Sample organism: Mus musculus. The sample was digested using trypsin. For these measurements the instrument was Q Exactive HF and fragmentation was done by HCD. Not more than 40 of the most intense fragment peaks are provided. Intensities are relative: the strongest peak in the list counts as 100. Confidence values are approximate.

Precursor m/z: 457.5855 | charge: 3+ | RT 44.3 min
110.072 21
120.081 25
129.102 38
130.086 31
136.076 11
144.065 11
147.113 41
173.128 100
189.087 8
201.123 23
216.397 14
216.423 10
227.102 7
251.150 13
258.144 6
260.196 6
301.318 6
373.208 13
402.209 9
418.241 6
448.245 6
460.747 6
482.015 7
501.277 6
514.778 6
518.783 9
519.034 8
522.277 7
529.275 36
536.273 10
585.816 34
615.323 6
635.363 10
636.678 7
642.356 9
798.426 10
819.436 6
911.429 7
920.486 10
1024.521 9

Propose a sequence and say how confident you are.
  SLLHLRDYPEK | very strong, 99%

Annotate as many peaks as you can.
{"imm. H": 110.072, "y1-H2O": 129.102, "y1-NH3": 130.086, "imm. Y": 136.076, "y1": 147.113, "a2": 173.128, "b2": 201.123, "int. PE": 227.102, "int. LH": 251.150, "y2-H2O": 258.144, "y3": 373.208, "b7 2+": 418.241, "y7 2+": 460.747, "int. HLRD": 522.277, "y8 2+": 529.275, "y4": 536.273, "y9 2+": 585.816, "y10 2+": 642.356, "y7": 920.486}

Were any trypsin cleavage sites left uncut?
Missed after R6; count 1.

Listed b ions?
b2 and b7.

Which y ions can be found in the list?
y1, y3, y4, y7, y8, y9 and y10.